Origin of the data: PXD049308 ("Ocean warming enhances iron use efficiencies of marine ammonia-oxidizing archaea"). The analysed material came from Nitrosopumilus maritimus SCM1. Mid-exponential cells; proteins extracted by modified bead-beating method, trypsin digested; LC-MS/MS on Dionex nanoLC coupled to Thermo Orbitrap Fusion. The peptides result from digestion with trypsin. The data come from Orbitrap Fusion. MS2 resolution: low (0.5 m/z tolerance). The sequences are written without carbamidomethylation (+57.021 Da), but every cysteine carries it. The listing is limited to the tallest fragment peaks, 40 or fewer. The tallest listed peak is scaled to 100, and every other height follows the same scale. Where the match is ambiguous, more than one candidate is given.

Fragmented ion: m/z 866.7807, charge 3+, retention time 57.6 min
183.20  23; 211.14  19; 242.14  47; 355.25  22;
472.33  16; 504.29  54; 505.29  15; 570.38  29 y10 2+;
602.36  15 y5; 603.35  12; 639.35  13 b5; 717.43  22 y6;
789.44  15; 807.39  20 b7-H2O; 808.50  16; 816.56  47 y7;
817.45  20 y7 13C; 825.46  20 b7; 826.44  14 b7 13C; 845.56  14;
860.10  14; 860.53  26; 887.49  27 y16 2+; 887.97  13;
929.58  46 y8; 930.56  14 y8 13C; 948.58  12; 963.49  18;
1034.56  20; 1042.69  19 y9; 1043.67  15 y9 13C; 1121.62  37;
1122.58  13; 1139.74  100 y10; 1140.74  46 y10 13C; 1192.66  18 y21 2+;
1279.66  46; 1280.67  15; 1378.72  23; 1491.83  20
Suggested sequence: ITYTCSVPGAYDMPIIVDTLLQK
Confidence: 90%
Competing matches: none
Monoisotopic mass: 2597.3121 Da; Error: +3.1 ppm; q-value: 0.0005; Protein: 6,7-dimethyl-8-ribityllumazine synthase (Nmar_1615, A9A633); Residues whose order the peaks leave open: I1-T2, Y3-C5, S6-V7, P8-M13, T19-K23